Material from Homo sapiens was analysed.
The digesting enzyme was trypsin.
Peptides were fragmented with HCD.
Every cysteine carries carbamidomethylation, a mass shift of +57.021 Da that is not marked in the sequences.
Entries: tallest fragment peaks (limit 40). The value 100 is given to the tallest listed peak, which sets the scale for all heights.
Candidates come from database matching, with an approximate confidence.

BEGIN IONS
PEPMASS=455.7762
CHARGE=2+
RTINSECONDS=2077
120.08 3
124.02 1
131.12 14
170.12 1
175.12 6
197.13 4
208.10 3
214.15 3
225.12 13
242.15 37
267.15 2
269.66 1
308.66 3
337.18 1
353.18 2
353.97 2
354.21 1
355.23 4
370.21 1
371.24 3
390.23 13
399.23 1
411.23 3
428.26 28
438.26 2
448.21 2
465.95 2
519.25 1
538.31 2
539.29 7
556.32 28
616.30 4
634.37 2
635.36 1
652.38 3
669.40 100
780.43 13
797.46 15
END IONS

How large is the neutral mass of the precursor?
Subtract 1.00728 from the m/z and multiply the result by 2: 909.538 Da.

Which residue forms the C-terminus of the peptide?
Arginine [R].

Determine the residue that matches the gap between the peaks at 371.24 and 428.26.
The distance between the peaks is 57.02, which fits the residue mass of glycine (G), 57.02.

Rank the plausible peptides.
- IQLQGPVR (confidence 99%)

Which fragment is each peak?
175.12	y(1)
197.13	int PV
214.15	a(2)
225.12	b(2)-NH3
242.15	b(2)
354.21	y(3)-NH3
355.23	b(3)
370.21	int QLQ
371.24	y(3)
399.23	y(7)^2
411.23	y(4)-NH3
428.26	y(4)
539.29	y(5)-NH3
556.32	y(5)
652.38	y(6)-NH3
669.40	y(6)
780.43	y(7)-NH3
797.46	y(7)

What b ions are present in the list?
b2 and b3.